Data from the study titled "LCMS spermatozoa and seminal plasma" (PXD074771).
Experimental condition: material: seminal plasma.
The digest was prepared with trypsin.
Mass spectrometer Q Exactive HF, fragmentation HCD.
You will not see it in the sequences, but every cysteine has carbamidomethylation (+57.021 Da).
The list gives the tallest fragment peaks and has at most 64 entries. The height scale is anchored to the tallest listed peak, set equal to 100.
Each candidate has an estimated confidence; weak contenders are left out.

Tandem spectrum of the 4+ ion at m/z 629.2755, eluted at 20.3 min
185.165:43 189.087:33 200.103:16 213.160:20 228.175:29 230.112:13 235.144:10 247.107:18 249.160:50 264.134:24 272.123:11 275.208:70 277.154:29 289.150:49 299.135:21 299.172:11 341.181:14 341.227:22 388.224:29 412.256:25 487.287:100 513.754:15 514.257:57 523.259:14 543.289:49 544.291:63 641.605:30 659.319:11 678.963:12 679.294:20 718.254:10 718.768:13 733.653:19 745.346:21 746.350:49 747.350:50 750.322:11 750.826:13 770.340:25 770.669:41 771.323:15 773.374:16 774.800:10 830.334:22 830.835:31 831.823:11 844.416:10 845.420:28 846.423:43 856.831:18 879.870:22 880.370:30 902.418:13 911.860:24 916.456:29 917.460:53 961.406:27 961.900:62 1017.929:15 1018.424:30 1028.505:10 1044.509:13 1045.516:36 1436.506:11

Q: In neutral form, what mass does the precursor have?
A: Mass (neutral) 2513.073 Da, computed as (m/z − 1.00728) × 4.

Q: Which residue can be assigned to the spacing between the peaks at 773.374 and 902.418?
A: A gap of 129.044 fits glutamate (E), residue mass 129.043.

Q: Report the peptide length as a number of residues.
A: Its length is 20 residues.

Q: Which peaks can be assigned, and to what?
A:
275.208  y2
487.287  y4
773.374  y7
902.418  y8
750.322  y12++
830.334  y13++
879.870  y14++
961.406  y15++
1017.929  y16++
678.963  y16+++
189.087  b2
235.144  y4-H2O++
299.135  b3-H2O
289.150  a3
341.181  int(PDK)
679.294  y16+++ iso1
750.826  y12++ iso1
830.835  y13++ iso1
880.370  y14++ iso1
1018.424  y16++ iso1

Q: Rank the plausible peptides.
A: STQYLYVCHYCHEGNDPDKK (prob. 99%)
Likely co-fragmented peptide: LVQAVSDPSSPR, 2+, precursor 628.34. Ions: b2 213.160, b4 412.256, y5 543.289, y7 745.346, y8 844.416